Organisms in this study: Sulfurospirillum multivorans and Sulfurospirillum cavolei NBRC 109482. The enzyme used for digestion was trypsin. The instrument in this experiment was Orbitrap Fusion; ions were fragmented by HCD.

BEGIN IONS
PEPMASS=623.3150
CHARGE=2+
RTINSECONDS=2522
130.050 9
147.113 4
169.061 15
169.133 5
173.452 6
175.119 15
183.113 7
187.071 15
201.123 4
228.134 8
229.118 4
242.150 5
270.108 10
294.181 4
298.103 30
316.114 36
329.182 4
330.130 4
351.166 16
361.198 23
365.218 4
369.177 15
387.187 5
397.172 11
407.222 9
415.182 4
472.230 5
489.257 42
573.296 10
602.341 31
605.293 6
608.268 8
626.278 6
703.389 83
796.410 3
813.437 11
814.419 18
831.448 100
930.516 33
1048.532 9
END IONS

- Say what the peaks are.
  y1 = 175.119; y2 = 361.198; y3 = 489.257; y4 = 602.341; y5 = 703.389; y6 = 831.448; y7 = 930.516; b2 = 187.071; b3 = 316.114; b4 = 415.182; y3-NH3 = 472.230; y6-H2O = 813.437; y6-NH3 = 814.419; y6-H2O²⁺ = 407.222; b2-H2O = 169.061; b3-H2O = 298.103; b4-H2O = 397.172; b6-H2O = 626.278; a4 = 387.187; internal EV-CO = 201.123; internal VQ = 228.134; internal EV = 229.118; internal IQ = 242.150; internal VQT = 329.182

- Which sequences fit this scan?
  EGEVQTIQWR
Confidence: secure
Lower-ranked matches: nothing close

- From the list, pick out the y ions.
  y1, y2, y3, y4, y5, y6 and y7.

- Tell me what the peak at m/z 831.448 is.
  m/z 831.448, ion y6, the last 6 residues (QTIQWR), charge 1+.

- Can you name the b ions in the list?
  b2, b3 and b4.